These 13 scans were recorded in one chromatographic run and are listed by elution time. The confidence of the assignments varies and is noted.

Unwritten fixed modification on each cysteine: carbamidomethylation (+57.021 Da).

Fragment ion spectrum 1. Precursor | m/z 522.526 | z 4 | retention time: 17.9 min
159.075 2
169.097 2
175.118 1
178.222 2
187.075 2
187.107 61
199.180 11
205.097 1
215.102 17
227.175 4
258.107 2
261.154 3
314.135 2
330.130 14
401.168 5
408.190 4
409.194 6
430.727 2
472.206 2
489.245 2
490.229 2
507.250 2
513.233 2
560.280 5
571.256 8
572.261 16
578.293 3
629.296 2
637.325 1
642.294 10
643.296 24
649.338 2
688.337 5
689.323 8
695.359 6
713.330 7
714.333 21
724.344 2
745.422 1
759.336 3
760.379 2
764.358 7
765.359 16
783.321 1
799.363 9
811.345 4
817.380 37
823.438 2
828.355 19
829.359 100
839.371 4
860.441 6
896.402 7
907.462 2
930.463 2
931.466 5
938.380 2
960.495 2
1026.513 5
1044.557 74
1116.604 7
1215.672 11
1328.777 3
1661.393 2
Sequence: PISGQM[Oxidation]EIVGVHKPQHGTR
Certainty: 45%
Observed mass: 2086.075 Da
Marked peaks:
159.075 2 n/a
169.097 2 n/a
175.118 1 y1
178.222 2 n/a
187.075 2 n/a
187.107 61 n/a
199.180 11 n/a
205.097 1 n/a
215.102 17 n/a
227.175 4 n/a
258.107 2 n/a
261.154 3 n/a
314.135 2 n/a
330.130 14 n/a
401.168 5 n/a
408.190 4 n/a
409.194 6 n/a
430.727 2 n/a
472.206 2 n/a
489.245 2 n/a
490.229 2 n/a
507.250 2 n/a
513.233 2 n/a
560.280 5 n/a
571.256 8 n/a
572.261 16 n/a
578.293 3 y15^3+
629.296 2 n/a
637.325 1 n/a
642.294 10 n/a
643.296 24 n/a
649.338 2 n/a
688.337 5 n/a
689.323 8 n/a
695.359 6 y6
713.330 7 n/a
714.333 21 n/a
724.344 2 n/a
745.422 1 n/a
759.336 3 b7
760.379 2 n/a
764.358 7 n/a
765.359 16 n/a
783.321 1 n/a
799.363 9 n/a
811.345 4 n/a
817.380 37 n/a
823.438 2 y7
828.355 19 n/a
829.359 100 n/a
839.371 4 n/a
860.441 6 n/a
896.402 7 n/a
907.462 2 n/a
930.463 2 y17-17^2+
931.466 5 n/a
938.380 2 n/a
960.495 2 y8
1026.513 5 n/a
1044.557 74 n/a
1116.604 7 y10
1215.672 11 y11
1328.777 3 y12
1661.393 2 n/a

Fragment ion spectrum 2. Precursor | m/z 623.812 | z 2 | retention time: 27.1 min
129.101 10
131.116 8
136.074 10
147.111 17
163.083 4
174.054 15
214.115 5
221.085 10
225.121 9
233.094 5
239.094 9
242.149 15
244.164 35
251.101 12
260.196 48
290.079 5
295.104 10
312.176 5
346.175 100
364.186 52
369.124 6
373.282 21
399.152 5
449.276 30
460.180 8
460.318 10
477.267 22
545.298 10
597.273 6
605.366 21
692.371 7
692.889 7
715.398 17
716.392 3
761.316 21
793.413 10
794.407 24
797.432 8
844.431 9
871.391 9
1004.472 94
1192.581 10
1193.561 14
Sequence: IQCEGLSVDPK isolated at M+1
Certainty: 99%
Molecular formula: C52H88N14O19S
Share of listed intensity explained: 29%
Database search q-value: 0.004
Source protein: Smallminded, isoform A (smid, Q9VS62)
Observed mass: 1245.609 Da (M+1 peak)
Order not fixed by the main ion series: I1-Q2, G5-L6, S7-D9
Marked peaks:
129.101 10 y1-18
131.116 8 n/a
136.074 10 n/a
147.111 17 y1
163.083 4 n/a
174.054 15 n/a
214.115 5 n/a
221.085 10 n/a
225.121 9 b2-17
233.094 5 n/a
239.094 9 n/a
242.149 15 b2
244.164 35 y2
251.101 12 n/a
260.196 48 n/a
290.079 5 n/a
295.104 10 n/a
312.176 5 n/a
346.175 100 n/a
364.186 52 n/a
369.124 6 n/a
373.282 21 n/a
399.152 5 n/a
449.276 30 n/a
460.180 8 n/a
460.318 10 n/a
477.267 22 n/a
545.298 10 y5
597.273 6 n/a
605.366 21 n/a
692.371 7 n/a
692.889 7 n/a
715.398 17 y7
716.392 3 n/a
761.316 21 n/a
793.413 10 n/a
794.407 24 n/a
797.432 8 n/a
844.431 9 y8
871.391 9 n/a
1004.472 94 y9
1192.581 10 n/a
1193.561 14 n/a

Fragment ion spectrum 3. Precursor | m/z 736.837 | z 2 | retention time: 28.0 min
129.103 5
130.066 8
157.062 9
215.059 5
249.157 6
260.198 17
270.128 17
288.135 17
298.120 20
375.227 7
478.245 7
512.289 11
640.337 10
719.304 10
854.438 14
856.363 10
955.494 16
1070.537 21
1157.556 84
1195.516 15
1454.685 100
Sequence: EWSDTN[Deamidated]VQHDIK
Certainty: 80%
Lower-ranked matches: EWSDTNVQ[Deamidated]HDIK 15%
Source protein: Endoplasmic reticulum chaperone BiP (Hsc70-3, P29844)
Observed mass: 1471.659 Da
Marked peaks under the best match:
129.103 5 y1-18
130.066 8 n/a
157.062 9 n/a
215.059 5 n/a
249.157 6 n/a
260.198 17 y2
270.128 17 n/a
288.135 17 a2
298.120 20 b2-18
375.227 7 y3
478.245 7 y8^2+
512.289 11 y4
640.337 10 y5
719.304 10 n/a
854.438 14 y7
856.363 10 n/a
955.494 16 y8
1070.537 21 y9
1157.556 84 y10
1195.516 15 n/a
1454.685 100 n/a

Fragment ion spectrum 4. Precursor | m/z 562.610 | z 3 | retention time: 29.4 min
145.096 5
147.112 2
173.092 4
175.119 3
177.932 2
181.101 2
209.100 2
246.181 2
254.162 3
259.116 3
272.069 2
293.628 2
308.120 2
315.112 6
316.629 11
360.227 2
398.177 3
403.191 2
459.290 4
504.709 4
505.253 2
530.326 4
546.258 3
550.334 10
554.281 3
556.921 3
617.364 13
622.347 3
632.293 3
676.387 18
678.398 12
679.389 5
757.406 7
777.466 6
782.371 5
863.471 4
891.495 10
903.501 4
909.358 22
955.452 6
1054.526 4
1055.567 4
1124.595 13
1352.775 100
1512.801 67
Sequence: HAGHNN[Deamidated]YNVQYLVR
Certainty: 80%
Lower-ranked matches: HAGHN[Deamidated]NYNVQYLVR 15%
Observed mass: 1684.808 Da
Marked peaks under the best match:
145.096 5 n/a
147.112 2 n/a
173.092 4 n/a
175.119 3 y1
177.932 2 n/a
181.101 2 n/a
209.100 2 b2
246.181 2 n/a
254.162 3 n/a
259.116 3 b5^2+
272.069 2 n/a
293.628 2 n/a
308.120 2 b6-17^2+
315.112 6 n/a
316.629 11 b6^2+
360.227 2 n/a
398.177 3 n/a
403.191 2 b4
459.290 4 n/a
504.709 4 b9^2+
505.253 2 n/a
530.326 4 n/a
546.258 3 n/a
550.334 10 y4
554.281 3 n/a
556.921 3 n/a
617.364 13 n/a
622.347 3 n/a
632.293 3 n/a
676.387 18 n/a
678.398 12 y5
679.389 5 n/a
757.406 7 n/a
777.466 6 y6
782.371 5 n/a
863.471 4 n/a
891.495 10 y7
903.501 4 n/a
909.358 22 b8
955.452 6 n/a
1054.526 4 n/a
1055.567 4 n/a
1124.595 13 n/a
1352.775 100 n/a
1512.801 67 n/a

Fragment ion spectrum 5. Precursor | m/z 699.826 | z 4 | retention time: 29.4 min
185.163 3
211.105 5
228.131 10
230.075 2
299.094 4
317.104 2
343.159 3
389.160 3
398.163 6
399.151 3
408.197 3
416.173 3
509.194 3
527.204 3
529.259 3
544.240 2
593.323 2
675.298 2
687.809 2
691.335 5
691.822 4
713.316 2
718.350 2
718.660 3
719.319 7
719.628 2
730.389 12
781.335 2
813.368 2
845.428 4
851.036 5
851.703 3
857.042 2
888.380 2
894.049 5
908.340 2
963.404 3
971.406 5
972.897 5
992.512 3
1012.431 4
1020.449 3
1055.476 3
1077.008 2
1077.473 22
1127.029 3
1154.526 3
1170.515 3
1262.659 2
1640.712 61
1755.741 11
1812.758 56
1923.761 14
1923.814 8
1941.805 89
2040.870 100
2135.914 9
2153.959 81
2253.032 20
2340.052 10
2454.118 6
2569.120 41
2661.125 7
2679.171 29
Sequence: VQDNSVLVEGN[Deamidated]HEEREDDHGFITR
Certainty: 98%
Molecular formula: C116H178N36O45
Share of listed intensity explained: 84%
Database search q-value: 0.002
Source protein: Heat shock protein 23 (Hsp23, P02516)
Observed mass: 2795.275 Da
Order not fixed by the main ion series: V1-Q2, H12-E13, E14-D17, G20-R24
Marked peaks:
185.163 3 n/a
211.105 5 b2-17
228.131 10 b2
230.075 2 int(DN)
299.094 4 int(DNS-18)
317.104 2 int(DNS)
343.159 3 b3
389.160 3 n/a
398.163 6 n/a
399.151 3 n/a
408.197 3 n/a
416.173 3 int(DNSV)
509.194 3 n/a
527.204 3 b5-17
529.259 3 n/a
544.240 2 b5
593.323 2 y5
675.298 2 n/a
687.809 2 y11^2+
691.335 5 n/a
691.822 4 n/a
713.316 2 n/a
718.350 2 n/a
718.660 3 y18^3+
719.319 7 n/a
719.628 2 n/a
730.389 12 y6
781.335 2 n/a
813.368 2 n/a
845.428 4 y7
851.036 5 n/a
851.703 3 n/a
857.042 2 y22^3+
888.380 2 n/a
894.049 5 n/a
908.340 2 n/a
963.404 3 n/a
971.406 5 y16^2+
972.897 5 n/a
992.512 3 n/a
1012.431 4 y17-17^2+
1020.449 3 n/a
1055.476 3 n/a
1077.008 2 n/a
1077.473 22 y18^2+
1127.029 3 y19^2+
1154.526 3 n/a
1170.515 3 y20^2+
1262.659 2 n/a
1640.712 61 y13
1755.741 11 y14
1812.758 56 y15
1923.761 14 n/a
1923.814 8 y16-18
1941.805 89 y16
2040.870 100 y17
2135.914 9 y18-18
2153.959 81 y18
2253.032 20 y19
2340.052 10 y20
2454.118 6 y21
2569.120 41 y22
2661.125 7 n/a
2679.171 29 y23-18

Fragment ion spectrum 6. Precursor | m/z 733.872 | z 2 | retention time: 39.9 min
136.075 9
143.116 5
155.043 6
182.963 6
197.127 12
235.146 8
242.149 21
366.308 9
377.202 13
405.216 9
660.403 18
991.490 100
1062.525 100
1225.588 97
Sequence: AAVYASEDGLLTEK
Certainty: 90%
Molecular formula: C64H103N15O24
Share of listed intensity explained: 84%
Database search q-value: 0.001
Source protein: ATPase family AAA domain-containing protein 3A homolog (bor, Q9VEX6)
Observed mass: 1465.729 Da
Order not fixed by the main ion series: A1-V3, S6-L11, T12-K14
Marked peaks:
136.075 9 imm(Y)
143.116 5 n/a
155.043 6 n/a
182.963 6 n/a
197.127 12 n/a
235.146 8 n/a
242.149 21 b3
366.308 9 n/a
377.202 13 y3
405.216 9 b4
660.403 18 n/a
991.490 100 y9
1062.525 100 y10
1225.588 97 y11

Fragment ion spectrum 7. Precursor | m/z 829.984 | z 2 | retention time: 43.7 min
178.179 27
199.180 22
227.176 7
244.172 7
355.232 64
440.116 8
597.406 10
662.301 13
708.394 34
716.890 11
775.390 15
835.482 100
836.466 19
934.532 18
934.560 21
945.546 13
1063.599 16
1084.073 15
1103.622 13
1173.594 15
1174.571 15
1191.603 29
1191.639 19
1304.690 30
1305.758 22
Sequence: IIQIQQ[Deamidated]VGPAHLNVK
Certainty: 85%
Molecular formula: C75H127N21O21
Share of listed intensity explained: 52%
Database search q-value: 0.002
Source protein: Heat shock protein 26 (Hsp26, P02517)
Observed mass: 1657.953 Da
Order not fixed by the main ion series: G8-K15
Marked peaks:
178.179 27 n/a
199.180 22 a2
227.176 7 b2
244.172 7 n/a
355.232 64 b3
440.116 8 n/a
597.406 10 n/a
662.301 13 n/a
708.394 34 b6-17
716.890 11 y13^2+
775.390 15 n/a
835.482 100 y8
836.466 19 n/a
934.532 18 n/a
934.560 21 y9
945.546 13 n/a
1063.599 16 y10
1084.073 15 n/a
1103.622 13 n/a
1173.594 15 n/a
1174.571 15 n/a
1191.603 29 n/a
1191.639 19 y11
1304.690 30 n/a
1305.758 22 n/a

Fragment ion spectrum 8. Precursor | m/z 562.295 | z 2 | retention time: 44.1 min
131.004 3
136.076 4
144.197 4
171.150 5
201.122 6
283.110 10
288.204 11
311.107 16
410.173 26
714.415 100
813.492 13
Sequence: M[Oxidation]YVPLTDLR
Certainty: 75%
Observed mass: 1122.575 Da
Marked peaks:
131.004 3 n/a
136.076 4 imm(Y)
144.197 4 n/a
171.150 5 n/a
201.122 6 n/a
283.110 10 a2
288.204 11 y2
311.107 16 b2
410.173 26 b3
714.415 100 y6
813.492 13 y7

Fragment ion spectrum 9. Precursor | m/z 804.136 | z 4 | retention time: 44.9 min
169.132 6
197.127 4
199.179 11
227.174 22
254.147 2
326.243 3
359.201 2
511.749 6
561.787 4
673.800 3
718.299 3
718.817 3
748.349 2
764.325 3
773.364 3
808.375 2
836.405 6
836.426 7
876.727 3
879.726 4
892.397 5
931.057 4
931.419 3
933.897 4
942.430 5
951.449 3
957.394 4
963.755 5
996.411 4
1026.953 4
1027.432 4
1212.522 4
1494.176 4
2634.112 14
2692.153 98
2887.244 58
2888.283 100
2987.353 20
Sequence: LIVPVGPDGGSQYMQQYDKDAN[Deamidated]GKVEM[Oxidation]TR
Certainty: 60%
Observed mass: 3212.515 Da
Marked peaks:
169.132 6 int(VP-28)
197.127 4 int(VP)
199.179 11 a2
227.174 22 b2
254.147 2 int(PVG)
326.243 3 b3
359.201 2 y3-64
511.749 6 y9^2+
561.787 4 n/a
673.800 3 n/a
718.299 3 n/a
718.817 3 n/a
748.349 2 n/a
764.325 3 n/a
773.364 3 n/a
808.375 2 n/a
836.405 6 n/a
836.426 7 y7
876.727 3 n/a
879.726 4 n/a
892.397 5 n/a
931.057 4 n/a
931.419 3 n/a
933.897 4 n/a
942.430 5 n/a
951.449 3 y8
957.394 4 n/a
963.755 5 n/a
996.411 4 n/a
1026.953 4 n/a
1027.432 4 n/a
1212.522 4 n/a
1494.176 4 y27^2+
2634.112 14 n/a
2692.153 98 y24
2887.244 58 n/a
2888.283 100 y26
2987.353 20 y27

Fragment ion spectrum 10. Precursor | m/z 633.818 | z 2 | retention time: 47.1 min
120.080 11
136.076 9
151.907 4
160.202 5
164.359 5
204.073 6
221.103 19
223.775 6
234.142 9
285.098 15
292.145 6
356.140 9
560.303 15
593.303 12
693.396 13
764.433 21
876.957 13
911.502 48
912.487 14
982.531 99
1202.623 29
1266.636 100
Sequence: M[Oxidation]HAFALEYLR
Certainty: 99%
Molecular formula: C58H87N15O15S
Share of listed intensity explained: 73%
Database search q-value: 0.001
Source protein: Protein-L-isoaspartate(D-aspartate) O-methyltransferase (Pcmt, Q27869)
Observed mass: 1265.621 Da
Order not fixed by the main ion series: L6-R10
Marked peaks:
120.080 11 imm(F)
136.076 9 imm(Y)
151.907 4 n/a
160.202 5 n/a
164.359 5 n/a
204.073 6 n/a
221.103 19 b2-64
223.775 6 n/a
234.142 9 n/a
285.098 15 n/a
292.145 6 n/a
356.140 9 b3
560.303 15 y9^2+
593.303 12 n/a
693.396 13 y5
764.433 21 y6
876.957 13 n/a
911.502 48 y7
912.487 14 n/a
982.531 99 y8
1202.623 29 n/a
1266.636 100 parent

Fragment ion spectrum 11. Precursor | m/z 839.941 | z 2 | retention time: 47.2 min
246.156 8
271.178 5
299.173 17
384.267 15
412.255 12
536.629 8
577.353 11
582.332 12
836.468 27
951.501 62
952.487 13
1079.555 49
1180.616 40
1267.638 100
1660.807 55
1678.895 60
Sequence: LAGGLSTQN[Deamidated]STAFAIAR
Certainty: 98%
Molecular formula: C72H119N21O25
Share of listed intensity explained: 82%
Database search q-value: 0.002
Source protein: AT02348p (UQCR-C2, Q9VV75)
Observed mass: 1677.867 Da
Order not fixed by the main ion series: L1-G4, S10-A12, F13-I15, A16-R17
Marked peaks:
246.156 8 y2
271.178 5 a4
299.173 17 b4
384.267 15 n/a
412.255 12 b5
536.629 8 n/a
577.353 11 y5
582.332 12 b7-18
836.468 27 y8
951.501 62 y9
952.487 13 n/a
1079.555 49 y10
1180.616 40 y11
1267.638 100 y12
1660.807 55 n/a
1678.895 60 parent

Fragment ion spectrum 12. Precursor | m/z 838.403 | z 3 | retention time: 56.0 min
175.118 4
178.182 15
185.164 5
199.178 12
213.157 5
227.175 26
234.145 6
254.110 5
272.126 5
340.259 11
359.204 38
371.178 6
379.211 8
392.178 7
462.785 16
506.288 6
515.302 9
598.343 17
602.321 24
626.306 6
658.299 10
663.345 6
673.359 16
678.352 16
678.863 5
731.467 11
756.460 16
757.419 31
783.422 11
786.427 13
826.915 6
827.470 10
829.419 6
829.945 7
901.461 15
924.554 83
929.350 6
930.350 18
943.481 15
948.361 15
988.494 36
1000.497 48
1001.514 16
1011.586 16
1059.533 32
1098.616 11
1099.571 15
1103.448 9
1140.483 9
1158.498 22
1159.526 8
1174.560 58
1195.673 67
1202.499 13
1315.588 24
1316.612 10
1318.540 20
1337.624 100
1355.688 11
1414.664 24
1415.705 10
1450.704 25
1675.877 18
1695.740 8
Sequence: SIN[Deamidated]GCPCASPICPSSPAGQVLALR
Certainty: 80%
Observed mass: 2512.187 Da
Marked peaks:
175.118 4 y1
178.182 15 n/a
185.164 5 n/a
199.178 12 n/a
213.157 5 n/a
227.175 26 n/a
234.145 6 n/a
254.110 5 n/a
272.126 5 n/a
340.259 11 n/a
359.204 38 n/a
371.178 6 n/a
379.211 8 n/a
392.178 7 n/a
462.785 16 y9^2+
506.288 6 y10^2+
515.302 9 n/a
598.343 17 y12^2+
602.321 24 n/a
626.306 6 n/a
658.299 10 n/a
663.345 6 n/a
673.359 16 n/a
678.352 16 y13^2+
678.863 5 n/a
731.467 11 n/a
756.460 16 y7
757.419 31 n/a
783.422 11 y15^2+
786.427 13 n/a
826.915 6 n/a
827.470 10 n/a
829.419 6 n/a
829.945 7 n/a
901.461 15 n/a
924.554 83 y9
929.350 6 n/a
930.350 18 b9-18
943.481 15 n/a
948.361 15 b9
988.494 36 n/a
1000.497 48 n/a
1001.514 16 n/a
1011.586 16 y10
1059.533 32 n/a
1098.616 11 y11
1099.571 15 n/a
1103.448 9 n/a
1140.483 9 b11-18
1158.498 22 b11
1159.526 8 n/a
1174.560 58 n/a
1195.673 67 y12
1202.499 13 n/a
1315.588 24 n/a
1316.612 10 n/a
1318.540 20 b12
1337.624 100 n/a
1355.688 11 y13
1414.664 24 n/a
1415.705 10 n/a
1450.704 25 n/a
1675.877 18 n/a
1695.740 8 n/a

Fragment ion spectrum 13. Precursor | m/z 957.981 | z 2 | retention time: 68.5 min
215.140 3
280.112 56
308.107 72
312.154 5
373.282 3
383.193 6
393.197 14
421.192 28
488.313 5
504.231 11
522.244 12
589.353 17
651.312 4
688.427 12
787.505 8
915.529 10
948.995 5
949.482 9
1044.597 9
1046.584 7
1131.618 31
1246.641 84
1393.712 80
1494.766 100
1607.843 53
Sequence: CFITFDSEQVVTDLLK
Certainty: 99%
Molecular formula: C86H135N19O28S
Share of listed intensity explained: 94%
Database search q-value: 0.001
Source protein: RNA-binding protein squid (sqd, Q08473)
Observed mass: 1913.947 Da
Order not fixed by the main ion series: C1-F2, E8-Q9, L14-K16
Marked peaks:
215.140 3 int(IT)
280.112 56 a2
308.107 72 b2
312.154 5 n/a
373.282 3 y3
383.193 6 n/a
393.197 14 a3
421.192 28 b3
488.313 5 y4
504.231 11 b4-18
522.244 12 b4
589.353 17 y5
651.312 4 n/a
688.427 12 y6
787.505 8 y7
915.529 10 n/a
948.995 5 n/a
949.482 9 parent-17^2+
1044.597 9 y9
1046.584 7 n/a
1131.618 31 y10
1246.641 84 y11
1393.712 80 y12
1494.766 100 y13
1607.843 53 y14

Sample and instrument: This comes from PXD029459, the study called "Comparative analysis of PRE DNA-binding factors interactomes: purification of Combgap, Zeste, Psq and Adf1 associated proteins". The sample was obtained from Drosophila melanogaster. S2 nuclear extract immunoprecipitated with antibody-coupled protein A Sepharose, SDS elution, TCA precipitation, SDC reduction/alkylation, trypsin digestion, SDB-RPS StageTip cleanup; nanoLC C18 reverse phase, Orbitrap Fusion Lumos, DDA with HCD. Sample details: strain: S2 cells; material: nuclear extract; extract: immunoprecipitation eluate. Cleaved with trypsin. The instrument in this experiment was Orbitrap Fusion Lumos.